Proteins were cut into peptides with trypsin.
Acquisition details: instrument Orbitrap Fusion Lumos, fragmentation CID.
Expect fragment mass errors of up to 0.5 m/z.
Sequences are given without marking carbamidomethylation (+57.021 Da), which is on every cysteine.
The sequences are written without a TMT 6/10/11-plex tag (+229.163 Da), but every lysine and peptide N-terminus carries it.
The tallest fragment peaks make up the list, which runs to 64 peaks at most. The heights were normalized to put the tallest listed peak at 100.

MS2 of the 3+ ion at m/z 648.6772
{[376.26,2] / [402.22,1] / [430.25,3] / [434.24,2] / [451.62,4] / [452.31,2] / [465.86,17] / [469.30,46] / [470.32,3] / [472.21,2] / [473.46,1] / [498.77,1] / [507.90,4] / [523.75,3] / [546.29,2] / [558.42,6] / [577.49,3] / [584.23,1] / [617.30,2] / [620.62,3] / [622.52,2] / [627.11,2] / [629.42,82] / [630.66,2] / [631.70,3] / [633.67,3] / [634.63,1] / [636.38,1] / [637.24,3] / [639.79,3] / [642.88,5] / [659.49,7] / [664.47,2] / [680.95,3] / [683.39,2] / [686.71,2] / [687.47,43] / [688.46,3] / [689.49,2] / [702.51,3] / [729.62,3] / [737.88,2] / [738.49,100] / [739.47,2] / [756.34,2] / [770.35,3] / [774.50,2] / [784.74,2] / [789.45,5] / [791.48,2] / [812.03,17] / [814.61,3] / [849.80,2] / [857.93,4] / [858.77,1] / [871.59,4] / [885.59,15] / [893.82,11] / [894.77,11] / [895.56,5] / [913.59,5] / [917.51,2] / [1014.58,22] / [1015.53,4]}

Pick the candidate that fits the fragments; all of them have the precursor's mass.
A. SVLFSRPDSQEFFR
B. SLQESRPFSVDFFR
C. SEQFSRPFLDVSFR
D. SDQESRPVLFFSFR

B.

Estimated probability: 0.99
Interpreted peaks: 738.49 (b11^2), 629.42 (y10^2), 469.30 (y3), 687.47 (b4), 1014.58 (y8), 465.86 (b6^2), 812.03 (b12^2), 885.59 (b13^2), 558.42 (b3), 913.59 (b6-NH3), 507.90 (y8^2), 1015.53 (y8 13C), 430.25 (b2), 770.35 (y6), 688.46 (b4 13C), 680.95 (b10^2), 470.32 (y3 13C), 814.61 (y13^2), 774.50 (b5), 452.31 (y3-NH3), 917.51 (y7)